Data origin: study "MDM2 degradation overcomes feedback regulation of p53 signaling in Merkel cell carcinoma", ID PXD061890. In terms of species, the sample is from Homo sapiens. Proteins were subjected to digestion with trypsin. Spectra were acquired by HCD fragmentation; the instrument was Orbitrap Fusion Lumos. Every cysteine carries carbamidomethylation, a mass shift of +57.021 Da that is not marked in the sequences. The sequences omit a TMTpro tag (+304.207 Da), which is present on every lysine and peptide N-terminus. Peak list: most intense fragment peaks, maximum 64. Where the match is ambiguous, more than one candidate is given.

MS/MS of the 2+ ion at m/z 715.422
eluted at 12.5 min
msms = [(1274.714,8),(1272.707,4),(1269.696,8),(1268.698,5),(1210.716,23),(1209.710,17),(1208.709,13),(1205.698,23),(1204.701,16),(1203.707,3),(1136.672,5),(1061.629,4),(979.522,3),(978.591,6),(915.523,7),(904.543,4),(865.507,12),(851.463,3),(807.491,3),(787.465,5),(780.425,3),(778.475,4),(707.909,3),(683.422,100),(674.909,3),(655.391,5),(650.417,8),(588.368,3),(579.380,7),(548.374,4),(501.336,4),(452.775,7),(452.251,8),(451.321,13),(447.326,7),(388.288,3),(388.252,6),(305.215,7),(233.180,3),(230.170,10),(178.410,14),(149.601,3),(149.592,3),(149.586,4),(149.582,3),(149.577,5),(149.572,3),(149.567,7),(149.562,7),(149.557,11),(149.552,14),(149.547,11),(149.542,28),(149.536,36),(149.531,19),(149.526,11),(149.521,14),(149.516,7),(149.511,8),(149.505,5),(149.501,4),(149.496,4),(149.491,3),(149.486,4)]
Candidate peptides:
1. M[Oxidation]ISQAQK | 0.90
Calculated monoisotopic mass: 1428.8256 Da
Intensity explained: 32%
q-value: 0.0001
Taxon: Homo sapiens
Ion assignments: 683.422 -> precursor-CH4SO++ | 451.321 -> y1 | 865.507 -> y5 | 650.417 -> y3 | 452.251 -> b1 | 305.215 -> tag ion | 915.523 -> b6-CH4SO | 579.380 -> y2 | 978.591 -> y6 | 787.465 -> b5-CH4SO | 778.475 -> y4 | 501.336 -> b2-CH4SO | 979.522 -> b6 | 851.463 -> b5 | 780.425 -> b4 | 588.368 -> b3-CH4SO